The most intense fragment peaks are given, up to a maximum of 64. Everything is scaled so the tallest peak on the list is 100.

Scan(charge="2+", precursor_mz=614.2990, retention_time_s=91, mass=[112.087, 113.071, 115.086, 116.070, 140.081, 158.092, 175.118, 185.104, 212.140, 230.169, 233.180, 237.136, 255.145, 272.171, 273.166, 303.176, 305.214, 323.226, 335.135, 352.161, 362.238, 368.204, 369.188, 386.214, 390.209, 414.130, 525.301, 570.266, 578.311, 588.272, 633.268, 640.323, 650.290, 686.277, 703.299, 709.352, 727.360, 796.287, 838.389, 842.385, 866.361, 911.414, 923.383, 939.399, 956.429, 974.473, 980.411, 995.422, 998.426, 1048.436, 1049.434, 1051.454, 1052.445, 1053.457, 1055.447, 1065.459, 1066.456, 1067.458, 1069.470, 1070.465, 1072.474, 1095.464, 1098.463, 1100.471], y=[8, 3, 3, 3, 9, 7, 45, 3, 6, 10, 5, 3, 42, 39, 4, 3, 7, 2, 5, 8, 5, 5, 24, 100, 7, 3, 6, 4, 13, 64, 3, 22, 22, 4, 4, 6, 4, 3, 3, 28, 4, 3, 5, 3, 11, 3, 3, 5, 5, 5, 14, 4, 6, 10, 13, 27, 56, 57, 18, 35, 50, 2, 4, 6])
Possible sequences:
1. (+304.21)-GYDSDNPR (firm)
Modified residues: a TMTpro tag on the N-terminus
Chemical formula: C45[13C]7H79N13[15N]2O19
Organism: Homo sapiens
Neutral mass: 1226.583 Da
Order not fixed by the main ion series: none
Annotation: y3 (386.214); y5 (588.272); y1 (175.118); y2-NH3 (255.145); y2 (272.171); b5 (842.385); y3-NH3 (369.188); b3 (640.323); b6 (956.429); imm. R-NH3 (112.087); y1-NH3 (158.092); intact tag (305.214); b2 (525.301); b4-H2O (709.352); y3-H2O (368.204); b1 (362.238); y7 (866.361); y5-H2O (570.266); y6 (703.299); b4 (727.360); y6-NH3 (686.277); b6-NH3 (939.399)

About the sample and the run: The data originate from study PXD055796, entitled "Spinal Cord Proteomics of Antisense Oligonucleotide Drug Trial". Sampled organism(s): Homo sapiens. Sample details: run type: fraction series; material: spinal cord tissue; extract: high-pH reversed-phase peptide fraction; fraction: 28. Digestion of the proteins employed trypsin. Tandem mass spectra were obtained on Orbitrap Astral by means of HCD fragmentation.